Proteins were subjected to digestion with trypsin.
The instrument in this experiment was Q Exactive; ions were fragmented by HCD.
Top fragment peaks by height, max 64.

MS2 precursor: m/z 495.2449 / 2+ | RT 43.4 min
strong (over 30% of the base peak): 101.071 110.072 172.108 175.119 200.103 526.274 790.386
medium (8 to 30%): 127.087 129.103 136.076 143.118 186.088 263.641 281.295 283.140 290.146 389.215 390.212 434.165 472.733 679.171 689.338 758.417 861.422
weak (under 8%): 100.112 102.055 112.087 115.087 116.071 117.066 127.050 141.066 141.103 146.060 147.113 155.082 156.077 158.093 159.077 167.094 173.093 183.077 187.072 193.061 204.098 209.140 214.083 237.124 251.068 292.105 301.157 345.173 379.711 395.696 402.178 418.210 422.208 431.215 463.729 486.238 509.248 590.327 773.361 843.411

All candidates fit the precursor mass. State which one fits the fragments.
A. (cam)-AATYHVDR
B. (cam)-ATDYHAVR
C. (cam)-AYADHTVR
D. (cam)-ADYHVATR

A fits best.

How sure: 85%
Labelled peaks: y1 (175.119), y2 (290.146), y3 (389.215), y4 (526.274), y4²⁺ (263.641), y5 (689.338), y5²⁺ (345.173), y6 (790.386), y6²⁺ (395.696), y7 (861.422), y7²⁺ (431.215), b2 (200.103), y1-NH3 (158.093), y4-NH3 (509.248), y6-NH3 (773.361), y7-H2O (843.411), y7-H2O²⁺ (422.208), b3-H2O (283.140), a1 (101.071), a2 (172.108), prec-H2O²⁺ (486.238), int AT-H2O (155.082), int AT (173.093), int TYH (402.178), imm(H) (110.072), imm(R-NH3) (112.087), imm(Y) (136.076)